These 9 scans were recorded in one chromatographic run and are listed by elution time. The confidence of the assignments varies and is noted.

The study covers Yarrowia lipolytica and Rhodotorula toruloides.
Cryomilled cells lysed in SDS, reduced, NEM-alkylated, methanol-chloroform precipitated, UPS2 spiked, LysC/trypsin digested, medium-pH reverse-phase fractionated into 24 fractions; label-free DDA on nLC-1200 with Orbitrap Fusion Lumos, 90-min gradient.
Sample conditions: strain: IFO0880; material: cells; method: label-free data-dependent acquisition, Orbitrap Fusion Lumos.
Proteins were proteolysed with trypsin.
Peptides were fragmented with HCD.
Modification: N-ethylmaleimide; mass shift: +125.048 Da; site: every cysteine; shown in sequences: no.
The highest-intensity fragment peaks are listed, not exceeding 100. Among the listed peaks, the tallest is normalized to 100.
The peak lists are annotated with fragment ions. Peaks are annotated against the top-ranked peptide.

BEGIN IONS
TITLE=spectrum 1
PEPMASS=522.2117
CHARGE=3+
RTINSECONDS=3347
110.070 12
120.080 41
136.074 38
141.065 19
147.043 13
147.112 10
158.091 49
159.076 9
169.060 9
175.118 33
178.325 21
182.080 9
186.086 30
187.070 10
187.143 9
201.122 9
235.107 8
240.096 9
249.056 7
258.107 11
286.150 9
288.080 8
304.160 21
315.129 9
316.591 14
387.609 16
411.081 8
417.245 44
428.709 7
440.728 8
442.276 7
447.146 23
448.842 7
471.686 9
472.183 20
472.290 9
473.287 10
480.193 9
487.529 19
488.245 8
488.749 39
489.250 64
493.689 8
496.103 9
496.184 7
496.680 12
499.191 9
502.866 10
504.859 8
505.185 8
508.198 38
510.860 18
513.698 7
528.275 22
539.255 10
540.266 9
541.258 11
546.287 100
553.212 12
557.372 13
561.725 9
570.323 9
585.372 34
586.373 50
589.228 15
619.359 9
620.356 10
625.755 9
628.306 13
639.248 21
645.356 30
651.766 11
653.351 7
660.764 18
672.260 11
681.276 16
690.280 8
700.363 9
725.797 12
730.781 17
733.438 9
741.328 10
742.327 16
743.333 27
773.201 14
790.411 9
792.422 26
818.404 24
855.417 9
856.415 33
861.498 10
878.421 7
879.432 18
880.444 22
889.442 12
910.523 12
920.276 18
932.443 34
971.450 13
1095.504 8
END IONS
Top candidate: unknown

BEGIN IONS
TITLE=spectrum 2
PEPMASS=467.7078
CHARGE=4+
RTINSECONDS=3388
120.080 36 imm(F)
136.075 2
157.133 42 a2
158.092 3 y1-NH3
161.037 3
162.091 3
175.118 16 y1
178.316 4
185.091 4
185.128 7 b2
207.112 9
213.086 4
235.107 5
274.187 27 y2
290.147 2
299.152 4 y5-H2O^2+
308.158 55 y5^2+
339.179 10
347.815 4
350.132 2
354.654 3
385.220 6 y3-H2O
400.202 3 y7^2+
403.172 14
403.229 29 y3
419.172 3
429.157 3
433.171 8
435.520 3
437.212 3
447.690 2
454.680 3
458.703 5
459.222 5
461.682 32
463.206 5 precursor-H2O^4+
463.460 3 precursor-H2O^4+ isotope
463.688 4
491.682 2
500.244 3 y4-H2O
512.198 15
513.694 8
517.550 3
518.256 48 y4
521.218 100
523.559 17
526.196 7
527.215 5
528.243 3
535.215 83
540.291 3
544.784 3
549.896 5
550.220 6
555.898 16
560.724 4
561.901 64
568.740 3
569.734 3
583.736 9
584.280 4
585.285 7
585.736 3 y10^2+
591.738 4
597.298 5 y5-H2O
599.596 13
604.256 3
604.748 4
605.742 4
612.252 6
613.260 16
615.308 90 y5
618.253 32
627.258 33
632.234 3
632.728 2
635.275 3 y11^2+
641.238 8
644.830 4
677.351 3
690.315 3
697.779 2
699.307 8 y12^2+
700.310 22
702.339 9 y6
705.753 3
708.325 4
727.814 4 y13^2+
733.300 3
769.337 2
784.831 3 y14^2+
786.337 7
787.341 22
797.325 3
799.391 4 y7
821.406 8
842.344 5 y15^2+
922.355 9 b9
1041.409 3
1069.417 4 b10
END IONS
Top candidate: AIDNGQVEGFPSPDEVR, carrying a calcium ion in place of two protons (+37.947 Da) at an undetermined site
Probability: 0.90
Could also be: none close

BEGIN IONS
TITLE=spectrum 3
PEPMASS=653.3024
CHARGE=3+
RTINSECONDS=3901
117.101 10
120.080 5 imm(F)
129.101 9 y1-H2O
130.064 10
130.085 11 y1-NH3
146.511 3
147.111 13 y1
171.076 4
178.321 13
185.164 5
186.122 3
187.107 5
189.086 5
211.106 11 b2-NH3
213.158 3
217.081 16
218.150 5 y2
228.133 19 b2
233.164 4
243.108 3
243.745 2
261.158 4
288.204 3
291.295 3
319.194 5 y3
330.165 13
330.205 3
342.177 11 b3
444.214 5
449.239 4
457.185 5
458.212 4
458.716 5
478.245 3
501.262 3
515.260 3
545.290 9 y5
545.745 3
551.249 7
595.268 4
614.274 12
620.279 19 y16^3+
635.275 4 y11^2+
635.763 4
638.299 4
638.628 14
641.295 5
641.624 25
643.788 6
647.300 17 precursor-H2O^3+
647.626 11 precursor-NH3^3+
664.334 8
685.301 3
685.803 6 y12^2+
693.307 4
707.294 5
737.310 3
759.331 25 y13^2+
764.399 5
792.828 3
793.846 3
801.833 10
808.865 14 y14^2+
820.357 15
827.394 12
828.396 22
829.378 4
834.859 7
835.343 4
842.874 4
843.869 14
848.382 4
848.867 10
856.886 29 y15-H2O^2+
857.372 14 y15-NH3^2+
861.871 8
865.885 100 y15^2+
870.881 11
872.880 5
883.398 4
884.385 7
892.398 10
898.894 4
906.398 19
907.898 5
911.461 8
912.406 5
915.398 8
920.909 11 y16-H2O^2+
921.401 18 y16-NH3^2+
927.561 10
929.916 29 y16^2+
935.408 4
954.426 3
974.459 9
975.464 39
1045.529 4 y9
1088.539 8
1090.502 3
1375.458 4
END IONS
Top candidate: VQNVFTGEWNTVPETAK with a calcium ion in place of two protons (+37.947 Da) (unlocalised)
Probability: 0.90
Could also be: none close

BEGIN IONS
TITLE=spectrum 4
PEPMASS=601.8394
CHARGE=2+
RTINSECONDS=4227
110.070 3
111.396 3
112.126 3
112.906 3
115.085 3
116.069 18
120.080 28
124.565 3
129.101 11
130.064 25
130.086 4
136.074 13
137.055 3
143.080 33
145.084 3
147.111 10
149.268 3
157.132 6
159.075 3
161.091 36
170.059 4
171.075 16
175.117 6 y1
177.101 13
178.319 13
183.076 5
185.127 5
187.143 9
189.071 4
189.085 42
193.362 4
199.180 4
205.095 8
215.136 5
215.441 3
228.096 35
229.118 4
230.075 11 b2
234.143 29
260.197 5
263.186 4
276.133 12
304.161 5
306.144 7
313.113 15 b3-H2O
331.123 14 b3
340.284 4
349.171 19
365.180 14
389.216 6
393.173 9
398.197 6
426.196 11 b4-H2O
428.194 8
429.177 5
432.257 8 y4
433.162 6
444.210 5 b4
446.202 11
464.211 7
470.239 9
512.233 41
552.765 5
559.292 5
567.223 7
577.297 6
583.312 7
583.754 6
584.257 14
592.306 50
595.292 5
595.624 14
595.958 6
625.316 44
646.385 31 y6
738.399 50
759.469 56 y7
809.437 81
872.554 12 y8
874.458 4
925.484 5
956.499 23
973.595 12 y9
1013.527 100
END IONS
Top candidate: NN[Deamidated]TILTLSAVR
Probability: 0.70
Could also be: N[Deamidated]NTILTLSAVR (confidence 0.10)
Positional isomers that this scan does not fully resolve.

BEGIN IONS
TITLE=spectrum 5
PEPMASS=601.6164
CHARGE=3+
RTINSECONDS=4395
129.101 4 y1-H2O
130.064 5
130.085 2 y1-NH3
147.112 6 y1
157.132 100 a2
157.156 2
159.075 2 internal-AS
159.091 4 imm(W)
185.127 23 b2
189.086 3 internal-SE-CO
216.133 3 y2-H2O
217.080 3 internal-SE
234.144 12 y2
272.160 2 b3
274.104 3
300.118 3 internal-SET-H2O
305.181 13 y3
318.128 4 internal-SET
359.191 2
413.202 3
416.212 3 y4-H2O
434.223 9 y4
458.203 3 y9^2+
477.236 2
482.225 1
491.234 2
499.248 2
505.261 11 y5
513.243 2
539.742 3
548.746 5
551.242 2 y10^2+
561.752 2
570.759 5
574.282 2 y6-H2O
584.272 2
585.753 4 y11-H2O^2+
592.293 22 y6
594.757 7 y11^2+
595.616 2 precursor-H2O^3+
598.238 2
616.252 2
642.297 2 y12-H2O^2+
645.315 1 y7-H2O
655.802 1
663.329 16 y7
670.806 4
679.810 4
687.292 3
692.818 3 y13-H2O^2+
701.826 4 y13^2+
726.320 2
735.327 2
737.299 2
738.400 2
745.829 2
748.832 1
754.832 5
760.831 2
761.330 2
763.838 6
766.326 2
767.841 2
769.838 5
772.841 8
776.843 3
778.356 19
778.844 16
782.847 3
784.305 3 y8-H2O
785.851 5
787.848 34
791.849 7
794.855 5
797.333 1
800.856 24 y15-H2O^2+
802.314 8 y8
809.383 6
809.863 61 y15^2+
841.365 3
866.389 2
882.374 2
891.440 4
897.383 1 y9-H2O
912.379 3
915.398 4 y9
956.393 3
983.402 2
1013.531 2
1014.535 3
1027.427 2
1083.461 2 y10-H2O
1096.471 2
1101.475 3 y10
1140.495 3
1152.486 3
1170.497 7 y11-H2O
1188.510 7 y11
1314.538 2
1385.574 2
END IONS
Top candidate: AISETISWLDASAEASK + an aluminium ion in place of three protons (+23.958 Da) (site open)
Probability: 0.90
Could also be: none close

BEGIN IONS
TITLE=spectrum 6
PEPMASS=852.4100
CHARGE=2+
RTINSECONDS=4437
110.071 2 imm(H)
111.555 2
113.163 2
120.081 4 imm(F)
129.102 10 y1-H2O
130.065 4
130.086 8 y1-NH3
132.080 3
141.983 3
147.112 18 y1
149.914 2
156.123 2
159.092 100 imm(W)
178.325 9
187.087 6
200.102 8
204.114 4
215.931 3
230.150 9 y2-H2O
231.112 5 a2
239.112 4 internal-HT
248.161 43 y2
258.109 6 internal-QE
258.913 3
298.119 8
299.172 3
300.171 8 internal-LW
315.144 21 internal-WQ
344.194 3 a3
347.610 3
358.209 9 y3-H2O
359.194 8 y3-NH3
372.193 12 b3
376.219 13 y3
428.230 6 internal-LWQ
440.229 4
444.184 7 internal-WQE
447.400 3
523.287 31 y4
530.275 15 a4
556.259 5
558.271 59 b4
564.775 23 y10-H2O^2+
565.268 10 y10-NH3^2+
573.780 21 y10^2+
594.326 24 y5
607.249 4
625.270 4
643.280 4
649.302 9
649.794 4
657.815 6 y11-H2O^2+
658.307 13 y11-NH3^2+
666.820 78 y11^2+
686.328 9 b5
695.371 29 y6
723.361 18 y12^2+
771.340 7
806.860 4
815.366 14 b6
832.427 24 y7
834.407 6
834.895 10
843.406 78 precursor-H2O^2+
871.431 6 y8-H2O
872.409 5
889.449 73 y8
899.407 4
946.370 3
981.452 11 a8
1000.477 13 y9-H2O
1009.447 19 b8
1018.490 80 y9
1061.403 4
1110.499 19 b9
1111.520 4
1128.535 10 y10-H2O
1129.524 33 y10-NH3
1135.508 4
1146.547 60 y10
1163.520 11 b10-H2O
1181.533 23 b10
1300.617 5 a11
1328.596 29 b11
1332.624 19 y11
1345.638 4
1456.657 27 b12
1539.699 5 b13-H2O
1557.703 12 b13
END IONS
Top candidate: [Glu->pyro-Glu]-EFLWQEGHTAFQTK
Probability: 0.75
Could also be: none close

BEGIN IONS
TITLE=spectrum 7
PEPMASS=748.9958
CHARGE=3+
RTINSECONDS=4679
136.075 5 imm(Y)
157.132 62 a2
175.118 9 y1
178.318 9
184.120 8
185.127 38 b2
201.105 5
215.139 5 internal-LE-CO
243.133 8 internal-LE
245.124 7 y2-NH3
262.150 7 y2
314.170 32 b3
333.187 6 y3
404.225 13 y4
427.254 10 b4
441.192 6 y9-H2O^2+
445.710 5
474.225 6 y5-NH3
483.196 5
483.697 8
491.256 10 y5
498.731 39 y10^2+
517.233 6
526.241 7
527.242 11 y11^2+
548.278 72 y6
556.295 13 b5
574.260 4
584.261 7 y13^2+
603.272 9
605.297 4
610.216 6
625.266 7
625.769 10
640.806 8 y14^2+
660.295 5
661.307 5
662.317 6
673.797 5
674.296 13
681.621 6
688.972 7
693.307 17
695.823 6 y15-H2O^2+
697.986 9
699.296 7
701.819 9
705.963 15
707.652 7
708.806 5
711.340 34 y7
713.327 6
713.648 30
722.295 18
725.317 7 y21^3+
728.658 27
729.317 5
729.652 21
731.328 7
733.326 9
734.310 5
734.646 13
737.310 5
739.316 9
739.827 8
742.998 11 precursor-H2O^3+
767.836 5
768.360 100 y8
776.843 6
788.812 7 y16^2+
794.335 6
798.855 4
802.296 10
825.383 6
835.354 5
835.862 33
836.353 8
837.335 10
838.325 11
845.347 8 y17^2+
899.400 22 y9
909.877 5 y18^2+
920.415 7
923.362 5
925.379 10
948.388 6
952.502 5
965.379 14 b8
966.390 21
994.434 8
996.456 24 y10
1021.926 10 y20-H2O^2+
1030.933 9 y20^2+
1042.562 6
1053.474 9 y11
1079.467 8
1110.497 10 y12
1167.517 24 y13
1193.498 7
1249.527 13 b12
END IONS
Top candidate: ALELELDQIGGGPMGYGSAASR with an iron(III) ion in place of three protons (+52.911 Da); the site is not settled
Probability: 0.90
Could also be: none close

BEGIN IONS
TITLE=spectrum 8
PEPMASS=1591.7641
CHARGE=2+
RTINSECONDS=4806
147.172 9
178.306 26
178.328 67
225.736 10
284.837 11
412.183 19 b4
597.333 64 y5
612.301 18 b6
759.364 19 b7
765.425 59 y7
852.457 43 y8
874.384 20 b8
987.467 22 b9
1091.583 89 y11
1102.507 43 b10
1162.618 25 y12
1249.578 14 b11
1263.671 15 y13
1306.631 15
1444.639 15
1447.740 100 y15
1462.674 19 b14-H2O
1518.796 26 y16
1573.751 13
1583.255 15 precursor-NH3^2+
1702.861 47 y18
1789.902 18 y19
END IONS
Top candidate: PAQDSLFDLDFGSSPSAPSTAPAASPAPQQPK
Probability: 0.99
Could also be: none close
Modified residues: none | Monoisotopic mass: 3181.5204 Da | Precursor mass error: -2.1 ppm | Bond coverage: 17 of 31 | Order not shown by the fragments: P1-D4, S5-L6, G12-S13, P15-S16, P18-S19, P22-A24, P26-A27, P28-K32

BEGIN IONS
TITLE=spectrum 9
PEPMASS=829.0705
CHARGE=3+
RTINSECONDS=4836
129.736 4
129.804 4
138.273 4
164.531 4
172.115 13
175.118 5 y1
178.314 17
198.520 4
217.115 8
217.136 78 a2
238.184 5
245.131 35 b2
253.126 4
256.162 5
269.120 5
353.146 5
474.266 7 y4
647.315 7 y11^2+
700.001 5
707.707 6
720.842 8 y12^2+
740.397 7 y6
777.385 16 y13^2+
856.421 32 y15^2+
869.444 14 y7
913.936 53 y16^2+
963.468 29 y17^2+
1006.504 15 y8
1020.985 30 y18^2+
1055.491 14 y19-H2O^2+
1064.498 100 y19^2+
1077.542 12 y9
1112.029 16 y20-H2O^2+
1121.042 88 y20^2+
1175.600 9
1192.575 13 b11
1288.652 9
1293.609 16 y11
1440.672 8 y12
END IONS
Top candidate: MILSDVDGTLFTDAHELH[Oxidation]PTTR
Probability: 0.70
Could also be: none close